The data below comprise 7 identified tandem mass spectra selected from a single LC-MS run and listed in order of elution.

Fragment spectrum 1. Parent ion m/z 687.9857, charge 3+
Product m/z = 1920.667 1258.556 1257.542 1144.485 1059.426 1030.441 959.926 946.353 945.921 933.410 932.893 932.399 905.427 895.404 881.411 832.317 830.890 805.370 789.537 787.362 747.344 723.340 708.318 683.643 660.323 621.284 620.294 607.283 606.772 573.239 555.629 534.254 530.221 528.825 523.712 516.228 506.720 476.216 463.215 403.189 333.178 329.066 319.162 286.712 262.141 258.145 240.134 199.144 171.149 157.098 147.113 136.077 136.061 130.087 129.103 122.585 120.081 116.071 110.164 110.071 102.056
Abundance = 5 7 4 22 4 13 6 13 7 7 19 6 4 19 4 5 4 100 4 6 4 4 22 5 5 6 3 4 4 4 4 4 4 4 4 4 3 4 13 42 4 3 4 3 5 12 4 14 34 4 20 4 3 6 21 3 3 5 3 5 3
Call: VVGDREN[Deamidated]GSDNLPSSAGSGDK
Est. probability: 0.98
Competing matches: none in contention
Precursor error: +5.1 ppm; Matched intensity: 61%
Peaks accounted for:
ion	m/z
y9	805.370
y9(2+)	403.189
a2	171.149
y8	708.318
b11	1144.485
y1-18	129.103
y1	147.113
b2	199.144
b10	1030.441
y5	463.215
y7	621.284
y1-17	130.087
y19(2+)	932.399
y9-18	787.362
y2	262.141
y3	319.162
y6	534.254
int. VG	157.098
immonium E	102.056
b10-18(2+)	506.720

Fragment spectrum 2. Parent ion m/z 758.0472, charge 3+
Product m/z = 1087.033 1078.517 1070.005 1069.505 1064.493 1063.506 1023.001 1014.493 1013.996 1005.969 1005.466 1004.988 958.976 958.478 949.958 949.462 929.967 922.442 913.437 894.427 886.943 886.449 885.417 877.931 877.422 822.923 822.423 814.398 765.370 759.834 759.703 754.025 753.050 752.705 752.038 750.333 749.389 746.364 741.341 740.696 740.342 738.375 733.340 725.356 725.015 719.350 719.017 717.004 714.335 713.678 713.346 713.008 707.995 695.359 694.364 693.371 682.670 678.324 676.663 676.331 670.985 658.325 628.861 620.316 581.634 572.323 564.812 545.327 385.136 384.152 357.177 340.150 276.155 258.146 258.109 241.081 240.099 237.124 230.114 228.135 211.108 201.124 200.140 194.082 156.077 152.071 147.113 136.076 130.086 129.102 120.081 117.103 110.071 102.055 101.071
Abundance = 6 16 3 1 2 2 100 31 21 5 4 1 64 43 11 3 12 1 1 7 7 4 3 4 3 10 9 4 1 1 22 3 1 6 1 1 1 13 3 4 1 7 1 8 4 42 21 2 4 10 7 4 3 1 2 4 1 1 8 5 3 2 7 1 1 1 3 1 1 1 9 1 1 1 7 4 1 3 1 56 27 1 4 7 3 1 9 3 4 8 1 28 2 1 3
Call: VQEGSQEEELRQANRELEK
Est. probability: 0.99
Competing matches: none in contention
Precursor error: +4.7 ppm; Matched intensity: 62%
Peaks accounted for:
ion	m/z
y17(2+)	1023.001
y16(2+) 13C	958.976
b2	228.135
y16(2+)	958.478
y17-17(2+)	1014.493
b2-17	211.108
y17-18(2+)	1013.996
y18-17(2+)	1078.517
y15(2+)	929.967
y16-17(2+)	949.958
y13(2+) 13C	822.923
y1	147.113
b3	357.177
y13(2+)	822.423
y1-18	129.102
y10(2+)	628.861
int. QE	258.109
y14(2+) 13C	886.943
y18(2+)	1087.033
y14(2+)	886.449
y1-17	130.086
a2	200.140
b15(2+)	877.931
immonium Q	101.071
b18(2+)	1063.506
y2	276.155
b3-17	340.150
int. QE-28	230.114
prec-18(3+)	752.038
immonium E	102.055
int. QE-18	240.099
y12-17(2+)	749.389
y9(2+)	572.323
y2-18	258.146

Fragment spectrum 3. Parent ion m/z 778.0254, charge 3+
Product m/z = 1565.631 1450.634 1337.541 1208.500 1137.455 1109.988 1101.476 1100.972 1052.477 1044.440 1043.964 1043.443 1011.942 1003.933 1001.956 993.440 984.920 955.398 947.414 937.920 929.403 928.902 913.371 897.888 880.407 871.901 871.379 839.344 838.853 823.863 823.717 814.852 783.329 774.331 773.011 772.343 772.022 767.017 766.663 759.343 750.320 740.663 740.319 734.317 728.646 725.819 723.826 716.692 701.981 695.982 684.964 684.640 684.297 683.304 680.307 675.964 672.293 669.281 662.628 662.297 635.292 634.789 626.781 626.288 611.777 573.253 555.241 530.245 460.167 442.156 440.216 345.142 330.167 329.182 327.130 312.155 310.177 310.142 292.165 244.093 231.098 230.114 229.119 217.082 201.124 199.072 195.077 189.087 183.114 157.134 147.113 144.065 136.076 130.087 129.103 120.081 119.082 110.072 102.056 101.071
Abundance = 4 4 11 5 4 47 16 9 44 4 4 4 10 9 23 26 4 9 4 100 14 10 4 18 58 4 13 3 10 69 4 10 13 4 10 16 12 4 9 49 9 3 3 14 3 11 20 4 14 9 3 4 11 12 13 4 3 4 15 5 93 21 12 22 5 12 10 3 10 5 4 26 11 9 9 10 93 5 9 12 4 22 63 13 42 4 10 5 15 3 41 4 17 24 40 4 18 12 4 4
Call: IDTQDIEASHYRGYGNSDYK
Est. probability: 0.99
Competing matches: none in contention
Precursor error: +6.0 ppm; Matched intensity: 68%
Peaks accounted for:
ion	m/z
y16(2+)	937.920
y2	310.177
y14(2+)	823.863
b2	229.119
y15(2+)	880.407
y13(2+)	759.343
y19(2+)	1109.988
y18(2+)	1052.477
a2	201.124
y1	147.113
y1-18	129.103
y17-17(2+)	993.440
int. DTQ	345.142
y1-17	130.087
y17(2+)	1001.956
int. TQ	230.114
y12(2+)	723.826
immonium Y	136.076
y19-17(2+)	1101.476
prec-17(3+)	772.343
y18(3+)	701.981
y16-17(2+)	929.403
y11(2+)	680.307
int. DT	217.082
immonium H	110.072
int. QD	244.093
y6	683.304
prec-18(3+)	772.022
b5	573.253
b3	330.167
b3-18	312.155
b5-18	555.241
b18(2+)	1011.942
y14-18(2+)	814.852
int. DTQD	460.167
int. DTQ-18	327.130
y2-18	292.165
y10(2+)	611.777
int. DT-28	189.087
y15-17(2+)	871.901
y18-17(2+)	1043.964
int. DT-18	199.072
b4-18	440.216
immonium E	102.056
immonium Q	101.071
y9(2+)	530.245

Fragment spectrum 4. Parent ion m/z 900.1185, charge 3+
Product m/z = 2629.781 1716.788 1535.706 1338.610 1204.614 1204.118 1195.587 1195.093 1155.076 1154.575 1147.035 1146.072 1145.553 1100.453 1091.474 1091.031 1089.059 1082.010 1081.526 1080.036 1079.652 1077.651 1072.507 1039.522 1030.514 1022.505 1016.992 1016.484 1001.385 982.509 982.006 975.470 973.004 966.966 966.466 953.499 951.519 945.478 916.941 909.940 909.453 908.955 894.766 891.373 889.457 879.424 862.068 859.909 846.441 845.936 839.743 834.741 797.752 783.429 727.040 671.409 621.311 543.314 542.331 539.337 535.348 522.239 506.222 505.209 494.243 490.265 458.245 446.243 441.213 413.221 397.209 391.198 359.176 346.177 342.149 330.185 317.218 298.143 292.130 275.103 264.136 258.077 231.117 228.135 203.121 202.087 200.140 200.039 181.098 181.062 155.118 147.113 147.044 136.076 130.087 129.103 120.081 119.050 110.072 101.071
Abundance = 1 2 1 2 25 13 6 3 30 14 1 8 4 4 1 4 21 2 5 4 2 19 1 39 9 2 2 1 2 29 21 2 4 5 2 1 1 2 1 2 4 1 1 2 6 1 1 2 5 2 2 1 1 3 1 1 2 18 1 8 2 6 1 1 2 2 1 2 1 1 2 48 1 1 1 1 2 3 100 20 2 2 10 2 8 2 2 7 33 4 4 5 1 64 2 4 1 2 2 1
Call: YQVMVN[Deamidated]GQSSYTFDHRIKPEAVK
Est. probability: 0.99
Competing matches: none in contention
Precursor error: +4.3 ppm; Matched intensity: 79%
Peaks accounted for:
ion	m/z
b2	292.130
immonium Y	136.076
b3	391.198
y18(2+)	1039.522
y20(2+) 13C	1155.076
y17(2+) 13C	982.509
y21(2+) 13C	1204.614
y19(2+)	1089.059
y17(2+)	982.006
b2-17	275.103
y9	1077.651
y5	543.314
y20(2+)	1154.575
y21(2+)	1204.118
int. VM	231.117
y18-18(2+)	1030.514
int. VM-28	203.121
y9(2+)	539.337
y20-17(2+)	1146.072
y21-17(2+)	1195.587
b4	522.239
y15(2+)	889.457
y1	147.113
y19-18(2+)	1080.036
y1-18	129.103
y17-18(2+)	973.004
y21-18(2+)	1195.093
immonium H	110.072
y1-17	130.087
int. HRIK	535.348
y3	317.218
int. QV	228.135
b5	621.311
a2	264.136
int. PEAV	397.209
int. QV-28	200.140
a4	494.243
y6	671.409
immonium F	120.081
immonium Q	101.071
int. QVM	359.176
y16(2+)	953.499
int. QVMV	458.245
int. VMV	330.185
b4-17	505.209

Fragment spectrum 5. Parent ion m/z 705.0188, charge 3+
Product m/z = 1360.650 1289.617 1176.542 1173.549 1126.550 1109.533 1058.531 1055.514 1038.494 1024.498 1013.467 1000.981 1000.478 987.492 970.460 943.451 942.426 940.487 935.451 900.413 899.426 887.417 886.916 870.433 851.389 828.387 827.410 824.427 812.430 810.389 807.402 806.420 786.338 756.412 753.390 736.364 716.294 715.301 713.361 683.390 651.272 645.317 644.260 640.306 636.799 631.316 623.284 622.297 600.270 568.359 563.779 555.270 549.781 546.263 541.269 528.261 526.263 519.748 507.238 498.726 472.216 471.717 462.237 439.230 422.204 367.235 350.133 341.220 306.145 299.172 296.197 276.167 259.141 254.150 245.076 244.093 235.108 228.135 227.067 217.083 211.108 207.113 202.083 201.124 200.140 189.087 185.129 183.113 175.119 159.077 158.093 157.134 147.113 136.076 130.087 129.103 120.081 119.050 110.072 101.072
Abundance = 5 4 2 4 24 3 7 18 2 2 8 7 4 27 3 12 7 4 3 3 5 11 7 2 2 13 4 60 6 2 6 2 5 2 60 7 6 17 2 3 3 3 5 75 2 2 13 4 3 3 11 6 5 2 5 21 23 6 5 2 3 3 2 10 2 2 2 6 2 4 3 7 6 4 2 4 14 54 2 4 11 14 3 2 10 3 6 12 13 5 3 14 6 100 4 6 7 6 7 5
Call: LNIARN[Deamidated]EQDAYAINSYTR
Est. probability: 0.99
Competing matches: none in contention
Precursor error: +5.2 ppm; Matched intensity: 81%
Peaks accounted for:
ion	m/z
immonium Y	136.076
y5	640.306
y7	824.427
y6	753.390
b2	228.135
y8	987.492
b10	1126.550
y4	526.263
b9(2+)	528.261
b9	1055.514
int. IA-28	157.134
int. AY	235.108
int. AY-28	207.113
y1	175.119
y5-17	623.284
y16(2+)	943.451
b2-17	211.108
b10(2+)	563.779
y15(2+) 13C	887.417
y3	439.230
a2	200.140
y17(2+) 13C	1000.981
y15(2+)	886.916
y9	1058.531
y2	276.167
y6-17	736.364
b7	812.430
int. IA	185.129
b3	341.220
y7-17	807.402
b9-17(2+)	519.748
y2-17	259.141
b10-17(2+)	555.270
b12	1360.650
immonium Q	101.072
y5-18	622.297
int. NIA	299.172
y17(2+)	1000.478
b8	940.487
b11	1289.617
y10	1173.549
int. N[Deamidated]E-28	217.083
int. QD	244.093
b5	568.359
b11(2+)	645.317
b6	683.390
int. ARN[Deamidated]E	472.216
int. NS	202.083
y1-17	158.093
y8-17	970.460
b10-17	1109.533
y3-17	422.204
b8-17(2+)	462.237
b11-17(2+)	636.799
b9-17	1038.494
int. AYA	306.145
int. N[Deamidated]E	245.076
int. N[Deamidated]E-18	227.067
int. DAY	350.133
y7-18	806.420
y14(2+)	851.389

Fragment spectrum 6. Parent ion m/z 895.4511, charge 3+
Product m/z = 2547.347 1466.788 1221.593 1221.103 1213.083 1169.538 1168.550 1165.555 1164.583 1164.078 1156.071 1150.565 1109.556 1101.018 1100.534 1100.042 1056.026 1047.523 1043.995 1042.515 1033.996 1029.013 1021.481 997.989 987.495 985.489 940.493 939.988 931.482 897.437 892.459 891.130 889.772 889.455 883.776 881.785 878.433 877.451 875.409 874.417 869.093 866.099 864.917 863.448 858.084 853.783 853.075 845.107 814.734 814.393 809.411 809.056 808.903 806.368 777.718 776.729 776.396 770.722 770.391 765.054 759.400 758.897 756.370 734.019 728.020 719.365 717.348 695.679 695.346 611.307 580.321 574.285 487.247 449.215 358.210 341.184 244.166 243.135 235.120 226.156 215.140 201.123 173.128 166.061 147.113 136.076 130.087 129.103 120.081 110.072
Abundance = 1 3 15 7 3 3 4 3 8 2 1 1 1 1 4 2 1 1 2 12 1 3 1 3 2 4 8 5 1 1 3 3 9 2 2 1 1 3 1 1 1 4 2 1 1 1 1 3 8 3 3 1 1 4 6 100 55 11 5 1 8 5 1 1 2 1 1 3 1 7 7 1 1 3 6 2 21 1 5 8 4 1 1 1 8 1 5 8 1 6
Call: LEDPHVDIIRRGDFFYHSENPK
Est. probability: 0.99
Competing matches: none in contention
Precursor error: +6.4 ppm; Matched intensity: 69%
Peaks accounted for:
ion	m/z
y19(3+) 13C	776.729
y19(3+)	776.396
y2	244.166
y20(2+)	1221.593
prec-17(3+)	889.772
y2-18	226.156
y15(2+) 13C	940.493
y1-18	129.103
y1	147.113
y20(3+)	814.734
b13(2+) 13C	759.400
b20(2+)	1221.103
immonium H	110.072
y3	358.210
b13(2+)	758.897
y4-18(2+)	235.120
y1-17	130.087
y15(2+)	939.988
b7	806.368
a2	215.140
y9	1168.550
y20-17(2+)	1213.083
int. DPHV	449.215
b19(2+)	1164.078
prec-18(3+)	889.455
y3-17	341.184
b16(2+)	987.495
immonium Y	136.076
immonium F	120.081
b17(2+)	1056.026
b2	243.135
y15-17(2+)	931.482
b17-17(2+)	1047.523
y8	1021.481
y4	487.247
b15-17(2+)	897.437
y5	574.285
y7	874.417

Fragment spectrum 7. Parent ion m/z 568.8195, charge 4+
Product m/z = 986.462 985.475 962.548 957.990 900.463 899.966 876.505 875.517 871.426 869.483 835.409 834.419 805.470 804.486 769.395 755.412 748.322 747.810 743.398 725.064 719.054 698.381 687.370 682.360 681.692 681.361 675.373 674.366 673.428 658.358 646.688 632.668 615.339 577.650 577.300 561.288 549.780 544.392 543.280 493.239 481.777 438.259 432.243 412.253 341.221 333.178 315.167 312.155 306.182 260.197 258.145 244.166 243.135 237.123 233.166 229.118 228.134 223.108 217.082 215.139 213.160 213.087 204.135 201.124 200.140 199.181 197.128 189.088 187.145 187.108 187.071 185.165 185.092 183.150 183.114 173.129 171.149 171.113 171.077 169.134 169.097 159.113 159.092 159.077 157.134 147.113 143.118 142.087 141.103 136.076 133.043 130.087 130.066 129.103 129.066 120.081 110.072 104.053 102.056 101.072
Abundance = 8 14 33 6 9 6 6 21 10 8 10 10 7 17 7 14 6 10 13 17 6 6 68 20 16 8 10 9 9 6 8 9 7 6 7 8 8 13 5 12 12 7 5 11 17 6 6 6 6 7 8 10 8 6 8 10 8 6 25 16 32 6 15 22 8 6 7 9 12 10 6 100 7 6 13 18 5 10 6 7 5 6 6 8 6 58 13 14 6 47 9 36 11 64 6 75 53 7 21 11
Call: VLSELGREAQNLSAMEIRKK
Est. probability: 0.99
Competing matches: none in contention
Precursor error: +5.3 ppm; Matched intensity: 38%
Peaks accounted for:
ion	m/z
a2	185.165
y18(3+)	687.370
y1-18	129.103
y1	147.113
y1-17	130.087
y8	962.548
b2	213.160
y7	875.517
immonium E	102.056
y19(3+)	725.064
y6	804.486
y4	544.392
y8(2+)	481.777
immonium Q	101.072
y7(2+)	438.259
immonium M	104.053
y16(3+)	615.339
y17(3+)	658.358
y15(3+)	577.650
int. NLS	315.167

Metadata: Source organism: Homo sapiens. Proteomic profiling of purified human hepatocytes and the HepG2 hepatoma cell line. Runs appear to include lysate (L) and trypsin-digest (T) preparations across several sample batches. Experimental condition: method: Q Exactive, LC-MS/MS. Digestion enzyme: trypsin. The method of fragmentation was HCD.